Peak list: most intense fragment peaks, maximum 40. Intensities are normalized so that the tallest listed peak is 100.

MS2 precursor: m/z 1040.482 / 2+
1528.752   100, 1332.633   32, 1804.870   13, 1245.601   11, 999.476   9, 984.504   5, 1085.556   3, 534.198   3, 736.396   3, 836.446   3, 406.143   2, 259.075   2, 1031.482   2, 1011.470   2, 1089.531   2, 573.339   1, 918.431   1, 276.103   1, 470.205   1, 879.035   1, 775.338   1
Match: QM(ox)FEPVSC(cam)TFTYLLGDR - 99%
PTMs: oxidation on M2 and carbamidomethylation on C8
Chemical formula: C92H138N22O29S2
Bond coverage: 7 of 16
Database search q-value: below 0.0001
Observed mass: 2078.949 Da
Stretches of unproven order: Q1-M2, F3-E4, P5-V6, T9-T11, L13-R17
Labelled peaks: 259.075 (b2-NH3), 276.103 (b2), 406.143 (b3-NH3), 534.198 (b4-H2O), 573.339 (y5), 736.396 (y6), 1031.482 (p-H2O++), 1085.556 (y9), 1245.601 (y10), 1332.633 (y11), 1528.752 (y13), 1804.870 (y15)

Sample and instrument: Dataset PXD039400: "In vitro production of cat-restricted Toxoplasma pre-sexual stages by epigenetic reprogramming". The study covers Homo sapiens and Toxoplasma gondii RH. Recorded for this sample: strain: RH AP2XII-1 mAID / AP2XI-2 mAID; material: infected human foreskin fibroblast cells; genotype: AP2XII-1 and AP2XI-2 conditional double knockdown (auxin-inducible degron); treatment: indole-3-acetic acid (AP2 depletion); time: 48 h; medium: DMEM with 10% fetal bovine serum. The peptides come from proteins digested with trypsin. The peptides were measured on Q Exactive HF.